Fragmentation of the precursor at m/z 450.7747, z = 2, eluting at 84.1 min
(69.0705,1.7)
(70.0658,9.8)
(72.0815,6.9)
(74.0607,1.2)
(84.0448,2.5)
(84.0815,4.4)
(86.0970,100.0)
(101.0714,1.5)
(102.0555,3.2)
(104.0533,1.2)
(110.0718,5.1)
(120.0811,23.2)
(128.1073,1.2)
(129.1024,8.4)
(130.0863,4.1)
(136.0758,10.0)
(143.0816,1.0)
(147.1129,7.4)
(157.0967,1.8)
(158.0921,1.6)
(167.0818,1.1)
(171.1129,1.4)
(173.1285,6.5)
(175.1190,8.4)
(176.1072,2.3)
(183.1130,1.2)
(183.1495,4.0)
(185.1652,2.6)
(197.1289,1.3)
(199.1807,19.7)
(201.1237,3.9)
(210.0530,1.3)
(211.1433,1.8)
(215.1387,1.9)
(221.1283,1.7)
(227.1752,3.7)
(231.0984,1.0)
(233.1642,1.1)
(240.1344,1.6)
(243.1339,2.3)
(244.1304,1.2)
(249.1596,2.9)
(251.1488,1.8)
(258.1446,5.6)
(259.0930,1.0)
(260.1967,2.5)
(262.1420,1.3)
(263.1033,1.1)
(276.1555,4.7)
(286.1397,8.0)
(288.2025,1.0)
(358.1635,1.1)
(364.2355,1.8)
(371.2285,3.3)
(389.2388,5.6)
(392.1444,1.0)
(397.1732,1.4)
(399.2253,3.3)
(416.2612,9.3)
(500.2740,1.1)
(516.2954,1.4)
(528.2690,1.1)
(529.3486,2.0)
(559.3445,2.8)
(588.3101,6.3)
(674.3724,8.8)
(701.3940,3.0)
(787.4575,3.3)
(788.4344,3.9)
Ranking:
1. ILN[Deamidated]GLLEK, 30%
2. IIN[Deamidated]GILEK, 30%
3. ILN[Deamidated]GILEK, 30%
Leucine and isoleucine cannot be told apart here.
Observed mass: 899.535 Da
Assignments for the leading candidate: 147.11 y1 | 276.16 y2 | 389.24 y3 | 559.34 y5 | 674.37 y6 | 787.46 y7 | 227.18 b2 | 399.23 b4 | 129.10 y1-H2O | 130.09 y1-NH3 | 258.14 y2-H2O | 371.23 y3-H2O | 199.18 a2 | 171.11 int GL | 215.14 int LE-CO | 243.13 int LE | 286.14 int LN[Deamidated]G | 84.04 imm E-H2O | 84.08 imm K-NH3 | 86.10 imm L/I | 102.06 imm E

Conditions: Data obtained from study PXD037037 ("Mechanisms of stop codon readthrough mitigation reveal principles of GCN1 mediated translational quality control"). Species listed for the study: Caenorhabditis elegans and Homo sapiens. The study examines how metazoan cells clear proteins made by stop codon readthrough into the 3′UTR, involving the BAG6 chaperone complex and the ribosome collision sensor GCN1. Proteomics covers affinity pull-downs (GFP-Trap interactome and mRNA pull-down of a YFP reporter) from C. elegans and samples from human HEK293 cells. The proteins were cleaved with trypsin. Setup: Q Exactive HF, HCD.